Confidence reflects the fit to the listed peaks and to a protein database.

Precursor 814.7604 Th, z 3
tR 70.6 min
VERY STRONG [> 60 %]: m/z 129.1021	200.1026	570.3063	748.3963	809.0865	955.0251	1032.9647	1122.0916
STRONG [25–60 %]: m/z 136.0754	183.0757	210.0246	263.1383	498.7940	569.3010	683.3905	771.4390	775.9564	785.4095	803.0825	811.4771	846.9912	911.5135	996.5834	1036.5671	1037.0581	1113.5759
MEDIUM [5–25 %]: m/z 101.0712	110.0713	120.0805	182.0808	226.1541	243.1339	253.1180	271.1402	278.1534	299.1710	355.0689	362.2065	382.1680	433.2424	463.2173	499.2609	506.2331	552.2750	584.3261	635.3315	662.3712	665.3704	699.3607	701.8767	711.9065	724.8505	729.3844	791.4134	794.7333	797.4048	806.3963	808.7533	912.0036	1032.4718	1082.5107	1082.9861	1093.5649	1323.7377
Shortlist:
1. AQGNYSEAAKVAANAPKGILRTPD [99%]
Formula: C105H172N32O35 | Theoretical neutral mass: 2441.2663 Da | Mass error: -2.8 ppm | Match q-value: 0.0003 | From protein: Clathrin heavy chain 1 (CLTC, Q00610) | Position in protein: 373-396 | Neutral mass: 2441.259 Da | Order not fixed by the main ion series: A1-Q2, G3-N4, A12-A15, P16-K17, G18-D24
Peak identities:
  771.4390 y_7
  996.5834 y_9
  498.7940 y_9²⁺
  1323.7377 y_13
  662.3712 y_13²⁺
  711.9065 y_14²⁺
  775.9564 y_15²⁺
  811.4771 y_16²⁺
  846.9912 y_17²⁺
  911.5135 y_18²⁺
  955.0251 y_19²⁺
  1036.5671 y_20²⁺
  1122.0916 y_22²⁺
  748.3963 y_22³⁺
  200.1026 b_2
  1113.5759 y_22-NH3²⁺
  183.0757 b_2-NH3
  808.7533 parent-H2O³⁺
  809.0865 parent-NH3³⁺
  226.1541 int(PK)
  101.0712 Q immonium
  136.0754 Y immonium

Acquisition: Source organism: Homo sapiens. The sample: material: prefrontal cortex, sarkosyl-insoluble filament extract; clinical group: FTLD-TDP type C; extract: sarkosyl-insoluble, chymotrypsin digest; fraction: 1. Proteins were cut into peptides with chymotrypsin. Fragmentation was carried out by HCD, with Q Exactive Plus as the instrument.